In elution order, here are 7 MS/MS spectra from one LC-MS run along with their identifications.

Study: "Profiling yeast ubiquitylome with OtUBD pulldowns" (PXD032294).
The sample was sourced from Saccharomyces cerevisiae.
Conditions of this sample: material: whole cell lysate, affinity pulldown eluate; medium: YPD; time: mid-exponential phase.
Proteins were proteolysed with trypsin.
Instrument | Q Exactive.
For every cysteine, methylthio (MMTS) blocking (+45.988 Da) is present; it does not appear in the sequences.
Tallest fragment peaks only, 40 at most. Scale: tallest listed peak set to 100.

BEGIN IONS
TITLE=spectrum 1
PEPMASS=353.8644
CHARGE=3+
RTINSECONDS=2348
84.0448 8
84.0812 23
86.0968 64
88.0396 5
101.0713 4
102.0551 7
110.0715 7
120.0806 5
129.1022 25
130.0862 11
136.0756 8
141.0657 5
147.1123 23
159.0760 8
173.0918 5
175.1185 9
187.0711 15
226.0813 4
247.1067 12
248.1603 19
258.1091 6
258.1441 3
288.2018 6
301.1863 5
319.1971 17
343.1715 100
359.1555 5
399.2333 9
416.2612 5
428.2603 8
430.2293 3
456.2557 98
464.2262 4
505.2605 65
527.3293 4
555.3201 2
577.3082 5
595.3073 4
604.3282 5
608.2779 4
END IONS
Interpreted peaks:
84.0448  imm(E-18)
84.0812  imm(K-17)
86.0968  imm(L/I)
88.0396  imm(D)
102.0551  imm(E)
129.1022  y1-18
130.0862  y1-17
147.1123  y1
159.0760  int. AD-28
173.0918  int. AT
187.0711  int. AD
248.1603  y2
258.1091  int. GEA
301.1863  y3-18
319.1971  y3
343.1715  b3
359.1555  int. GEAT
428.2603  a4
430.2293  y4-18
456.2557  b4
505.2605  y5
527.3293  a5
555.3201  b5
604.3282  y6
Candidate peptides:
#1 RADLVGEATK | 0.99
Precursor mass error: -0.6 ppm
Bonds covered: 6 of 9

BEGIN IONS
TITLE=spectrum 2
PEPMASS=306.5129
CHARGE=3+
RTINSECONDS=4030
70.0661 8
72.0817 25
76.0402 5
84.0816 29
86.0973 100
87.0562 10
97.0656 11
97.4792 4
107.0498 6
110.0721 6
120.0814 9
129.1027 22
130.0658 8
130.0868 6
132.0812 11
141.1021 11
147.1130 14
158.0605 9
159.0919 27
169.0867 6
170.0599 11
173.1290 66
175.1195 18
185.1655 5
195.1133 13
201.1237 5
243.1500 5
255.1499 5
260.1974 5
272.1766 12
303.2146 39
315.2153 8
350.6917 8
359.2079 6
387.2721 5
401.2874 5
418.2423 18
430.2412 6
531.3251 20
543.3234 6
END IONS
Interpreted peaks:
84.0816  imm(K-17)
86.0973  imm(L/I)
159.0919  imm(W)
173.1290  a2
175.1195  y1
201.1237  b2
303.2146  y2
350.6917  y5-17^2+
359.2079  y5^2+
418.2423  y3
531.3251  y4
Candidate peptides:
#1 SLWLDKR | 0.99
Precursor mass error: +4.2 ppm
Bonds covered: 5 of 6

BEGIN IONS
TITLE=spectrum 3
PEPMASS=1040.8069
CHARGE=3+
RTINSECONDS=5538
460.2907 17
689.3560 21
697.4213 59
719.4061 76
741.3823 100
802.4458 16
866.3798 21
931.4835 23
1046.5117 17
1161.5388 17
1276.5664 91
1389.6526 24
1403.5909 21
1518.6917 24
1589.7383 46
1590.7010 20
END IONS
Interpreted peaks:
460.2907  y4
689.3560  y6
802.4458  y7
866.3798  b15^2+
931.4835  y8
1046.5117  y9
1161.5388  y10
1276.5664  y11
1389.6526  y12
1403.5909  b12
1518.6917  y13
1589.7383  y14
Candidate peptides:
#1 LIESETNRDDDDKAELDDDELNDTLAR | 0.90
Precursor mass error: -0.8 ppm
Bonds covered: 11 of 26

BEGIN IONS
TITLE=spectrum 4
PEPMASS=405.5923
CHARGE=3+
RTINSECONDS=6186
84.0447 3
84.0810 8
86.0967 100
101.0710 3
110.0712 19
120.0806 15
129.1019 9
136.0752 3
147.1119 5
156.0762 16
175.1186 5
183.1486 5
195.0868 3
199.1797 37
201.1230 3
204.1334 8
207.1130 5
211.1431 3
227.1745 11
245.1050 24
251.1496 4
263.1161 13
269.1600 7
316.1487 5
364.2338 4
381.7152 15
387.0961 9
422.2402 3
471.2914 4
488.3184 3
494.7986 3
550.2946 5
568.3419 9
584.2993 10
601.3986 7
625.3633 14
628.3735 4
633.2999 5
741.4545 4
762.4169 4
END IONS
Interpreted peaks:
84.0810  imm(K-17)
86.0967  imm(L/I)
110.0712  imm(H)
129.1019  y1-18
147.1119  y1
195.0868  int. HG
199.1797  a2
204.1334  y2
227.1745  b2
251.1496  int. LH
364.2338  int. LLH
381.7152  y8^2+
422.2402  int. PPGIG
471.2914  y5
494.7986  y10^2+
568.3419  y6
625.3633  y7
762.4169  y8
Candidate peptides:
#1 ILLLHGPPGIGK | 0.99
Precursor mass error: +0.3 ppm
Bonds covered: 7 of 11

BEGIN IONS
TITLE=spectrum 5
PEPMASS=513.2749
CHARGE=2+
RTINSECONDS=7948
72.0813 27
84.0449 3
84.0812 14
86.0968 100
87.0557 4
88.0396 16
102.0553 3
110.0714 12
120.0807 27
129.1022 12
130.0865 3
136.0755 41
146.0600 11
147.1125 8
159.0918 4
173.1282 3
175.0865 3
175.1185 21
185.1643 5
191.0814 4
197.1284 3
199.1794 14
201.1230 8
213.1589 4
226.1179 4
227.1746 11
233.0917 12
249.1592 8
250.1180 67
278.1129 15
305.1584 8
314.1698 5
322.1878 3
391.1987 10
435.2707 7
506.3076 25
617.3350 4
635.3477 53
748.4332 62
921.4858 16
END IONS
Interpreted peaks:
84.0449  imm(E-18)
86.0968  imm(L/I)
87.0557  a1
102.0553  imm(E)
120.0807  imm(F)
136.0755  imm(Y)
175.1185  y1
250.1180  a2
278.1129  b2
305.1584  y2-17
314.1698  int. LEA
322.1878  y2
391.1987  b3
435.2707  y3
506.3076  y4
617.3350  y5-18
635.3477  y5
748.4332  y6
Candidate peptides:
#1 NYLEAIFR | 0.99
Precursor mass error: +1.0 ppm
Bonds covered: 6 of 7

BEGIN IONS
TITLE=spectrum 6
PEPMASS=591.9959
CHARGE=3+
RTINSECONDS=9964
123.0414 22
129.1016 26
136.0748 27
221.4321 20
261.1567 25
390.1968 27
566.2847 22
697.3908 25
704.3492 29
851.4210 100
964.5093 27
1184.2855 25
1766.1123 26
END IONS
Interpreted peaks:
129.1016  y1-18
261.1567  y2
390.1968  y3
697.3908  b6
704.3492  y6
851.4210  y7
964.5093  y8
Candidate peptides:
#1 VNILEQILFSNLENK | 0.90
Precursor mass error: -0.8 ppm
Bonds covered: 6 of 14

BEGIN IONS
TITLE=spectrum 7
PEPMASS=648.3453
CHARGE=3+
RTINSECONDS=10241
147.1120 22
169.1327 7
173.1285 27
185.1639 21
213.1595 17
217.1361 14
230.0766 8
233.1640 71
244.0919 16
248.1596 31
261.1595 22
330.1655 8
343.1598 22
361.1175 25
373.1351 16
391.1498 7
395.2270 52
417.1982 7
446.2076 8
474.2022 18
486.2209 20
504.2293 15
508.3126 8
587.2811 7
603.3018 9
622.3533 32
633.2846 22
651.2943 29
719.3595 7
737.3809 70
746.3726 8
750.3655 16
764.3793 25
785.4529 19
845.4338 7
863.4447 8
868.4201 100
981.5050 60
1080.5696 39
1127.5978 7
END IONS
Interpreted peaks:
147.1120  y1
185.1639  int. LV-28
213.1595  int. LV
230.0766  int. DN
233.1640  a2
248.1596  y2
261.1595  b2
330.1655  int. SEL
343.1598  int. DNI
361.1175  int. MDN
395.2270  y3
417.1982  int. SSEL
474.2022  int. LMDN
508.3126  y4
622.3533  y5
633.2846  b6-18
651.2943  b6
737.3809  y6
746.3726  b7-18
764.3793  b7
845.4338  b8-18
863.4447  b8
868.4201  y7
981.5050  y8
1080.5696  y9
Candidate peptides:
#1 FISSSELVVLMDNIFTK | 0.99
Precursor mass error: +1.0 ppm
Bonds covered: 12 of 16